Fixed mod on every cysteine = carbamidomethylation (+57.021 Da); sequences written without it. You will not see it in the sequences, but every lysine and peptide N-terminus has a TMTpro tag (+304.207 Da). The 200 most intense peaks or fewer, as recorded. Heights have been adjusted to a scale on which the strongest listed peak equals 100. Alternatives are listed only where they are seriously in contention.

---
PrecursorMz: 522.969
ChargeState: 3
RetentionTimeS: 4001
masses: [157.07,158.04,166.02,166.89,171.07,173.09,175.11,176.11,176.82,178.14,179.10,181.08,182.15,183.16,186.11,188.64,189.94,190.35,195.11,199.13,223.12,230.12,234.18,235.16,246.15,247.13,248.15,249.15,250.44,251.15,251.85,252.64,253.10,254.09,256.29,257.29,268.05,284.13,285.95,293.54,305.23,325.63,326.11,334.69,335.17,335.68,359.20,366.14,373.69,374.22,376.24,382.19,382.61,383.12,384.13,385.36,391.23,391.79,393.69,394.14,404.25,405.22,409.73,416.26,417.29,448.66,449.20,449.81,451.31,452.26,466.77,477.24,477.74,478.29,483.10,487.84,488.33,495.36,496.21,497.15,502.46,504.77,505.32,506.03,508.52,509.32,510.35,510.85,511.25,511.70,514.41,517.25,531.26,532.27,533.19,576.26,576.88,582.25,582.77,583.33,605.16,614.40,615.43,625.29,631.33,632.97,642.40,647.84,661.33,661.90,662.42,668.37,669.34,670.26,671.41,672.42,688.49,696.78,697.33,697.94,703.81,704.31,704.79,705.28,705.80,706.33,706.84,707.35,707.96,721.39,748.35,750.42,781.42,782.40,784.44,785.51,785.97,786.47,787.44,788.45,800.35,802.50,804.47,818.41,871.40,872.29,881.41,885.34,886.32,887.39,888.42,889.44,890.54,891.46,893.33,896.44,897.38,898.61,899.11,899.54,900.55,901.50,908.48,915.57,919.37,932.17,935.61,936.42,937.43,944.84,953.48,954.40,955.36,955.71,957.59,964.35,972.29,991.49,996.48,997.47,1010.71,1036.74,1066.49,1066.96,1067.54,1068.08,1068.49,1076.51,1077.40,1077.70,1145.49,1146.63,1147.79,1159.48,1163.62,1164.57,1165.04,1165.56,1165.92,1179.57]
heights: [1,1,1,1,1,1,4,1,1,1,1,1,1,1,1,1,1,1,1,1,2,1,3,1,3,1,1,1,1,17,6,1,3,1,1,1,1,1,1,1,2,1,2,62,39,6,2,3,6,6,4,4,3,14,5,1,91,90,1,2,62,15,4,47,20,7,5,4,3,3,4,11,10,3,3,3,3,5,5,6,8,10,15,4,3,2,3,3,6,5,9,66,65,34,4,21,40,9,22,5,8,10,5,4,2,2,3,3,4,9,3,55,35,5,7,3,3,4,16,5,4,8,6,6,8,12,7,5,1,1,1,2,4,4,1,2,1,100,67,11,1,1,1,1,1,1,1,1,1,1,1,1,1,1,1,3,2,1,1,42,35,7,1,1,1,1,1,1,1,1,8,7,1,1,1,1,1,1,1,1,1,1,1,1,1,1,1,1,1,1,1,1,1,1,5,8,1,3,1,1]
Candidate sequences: {"VPLGDLHDGLAR": 0.99}
Matched intensity: 50%
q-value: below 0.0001
Organism: Streptomyces formicae
Neutral mass: 1565.885 Da
Order not shown by the fragments: none
Peak labels:
  786.47 b5
  391.23 y7^2
  517.25 prec-18^3
  531.26 y5
  404.25 b1
  334.69 y6^2
  668.37 y6
  416.26 y4
  899.54 b6
  582.77 y11^2
  576.26 b8^2
  251.15 b2^2
  697.33 b11^2
  405.22 b1 isotope
  477.24 y9^2
  614.40 b3
  605.16 b9^2
  953.48 y9
  671.41 b4
  615.43 b3 isotope
  1163.62 y11
  175.11 y1
  661.33 b10^2
  781.42 y7
  376.24 a1
  672.42 b4 isotope
  246.15 y2
  896.44 y8
  359.20 y3
  897.38 y8 isotope

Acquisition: The sample originates from Streptomyces formicae. Sample details: material: whole-cell biomass; medium: SFM agar; time: 5 days growth. Proteolytic enzyme: trypsin. Spectra were acquired by CID fragmentation; the instrument was Orbitrap Eclipse. Low-resolution MS/MS; allow 0.5 m/z on fragment masses.